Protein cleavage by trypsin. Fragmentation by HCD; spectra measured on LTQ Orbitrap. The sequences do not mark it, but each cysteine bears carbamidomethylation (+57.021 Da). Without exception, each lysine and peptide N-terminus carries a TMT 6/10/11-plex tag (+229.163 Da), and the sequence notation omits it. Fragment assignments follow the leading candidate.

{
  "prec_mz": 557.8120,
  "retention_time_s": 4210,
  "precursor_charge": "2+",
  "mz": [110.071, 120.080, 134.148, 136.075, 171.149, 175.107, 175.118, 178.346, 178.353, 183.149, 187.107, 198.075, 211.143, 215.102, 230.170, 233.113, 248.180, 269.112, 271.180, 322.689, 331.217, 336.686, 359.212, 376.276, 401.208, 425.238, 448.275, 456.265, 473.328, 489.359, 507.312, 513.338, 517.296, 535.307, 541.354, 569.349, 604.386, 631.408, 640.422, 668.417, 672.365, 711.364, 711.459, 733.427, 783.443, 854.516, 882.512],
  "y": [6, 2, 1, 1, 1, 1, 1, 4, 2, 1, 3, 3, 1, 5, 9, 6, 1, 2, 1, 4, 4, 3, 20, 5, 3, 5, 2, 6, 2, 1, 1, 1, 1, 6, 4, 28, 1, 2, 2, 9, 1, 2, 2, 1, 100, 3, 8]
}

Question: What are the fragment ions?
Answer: y2 +VD at 233.11 | b1 +E at 359.21 | b2 +P at 456.27 | b3 +L at 569.35 | b4 +V at 668.42 | b5 +D at 783.44 | b6 +V at 882.51 | y2-H2O at 215.10 | a1 at 331.22 | a3 at 541.35 | a4 at 640.42 | a6 at 854.52 | PL-CO internal at 183.15 | PL internal at 211.14 | PLVD internal at 425.24 | tag ion at 230.17

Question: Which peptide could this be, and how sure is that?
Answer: EPLVDVVD 98%